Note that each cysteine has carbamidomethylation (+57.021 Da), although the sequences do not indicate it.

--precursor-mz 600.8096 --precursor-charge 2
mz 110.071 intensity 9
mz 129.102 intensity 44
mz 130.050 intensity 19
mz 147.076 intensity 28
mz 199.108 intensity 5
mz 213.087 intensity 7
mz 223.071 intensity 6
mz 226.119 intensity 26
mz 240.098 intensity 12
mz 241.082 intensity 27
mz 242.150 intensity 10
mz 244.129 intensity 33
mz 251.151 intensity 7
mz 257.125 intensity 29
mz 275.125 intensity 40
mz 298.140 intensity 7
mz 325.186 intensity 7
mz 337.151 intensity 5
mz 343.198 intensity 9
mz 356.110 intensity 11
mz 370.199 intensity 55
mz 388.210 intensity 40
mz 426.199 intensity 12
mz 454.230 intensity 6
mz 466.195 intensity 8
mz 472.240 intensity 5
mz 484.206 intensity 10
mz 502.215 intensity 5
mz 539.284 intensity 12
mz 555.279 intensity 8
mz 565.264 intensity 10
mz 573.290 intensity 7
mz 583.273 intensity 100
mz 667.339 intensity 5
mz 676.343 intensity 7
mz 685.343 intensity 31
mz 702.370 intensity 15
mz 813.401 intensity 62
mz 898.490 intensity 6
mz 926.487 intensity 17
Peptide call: HHLPAEQLQQ (firm)
Molecular formula: C52H81N17O16; Theoretical neutral mass: 1199.6047 Da; Precursor error: -0.1 ppm; Intensity explained: 51%; Cleavages seen: 6 of 9
Ions assigned:
110.071  Imm-H
130.050  y1-NH3
147.076  y1
242.150  int(QL)
251.151  int(HL)
257.125  y2-H2O
275.125  b2
298.140  int(PAE)
370.199  b3-H2O
388.210  b3
426.199  int(PAEQ)
539.284  int(PAEQL)
667.339  int(PAEQLQ)
685.343  b6
813.401  b7
898.490  a8
926.487  b8

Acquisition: The sample material stems from Caenorhabditis elegans. The sample: strain: syp-4::ha(ie29); gfp::cosa-1(meIs8); genotype: HA-tagged SYP-4, GFP-tagged COSA-1; material: meiotic nuclei from germline; time: young adult (48 hours after L1); medium: peptone-enriched nematode growth medium with E. coli OP50; treatment: bait: anti-HA antibody (SYP-4::HA); extract: anti-HA immunoprecipitation, in-gel digestion. Digestion of the proteins employed chymotrypsin.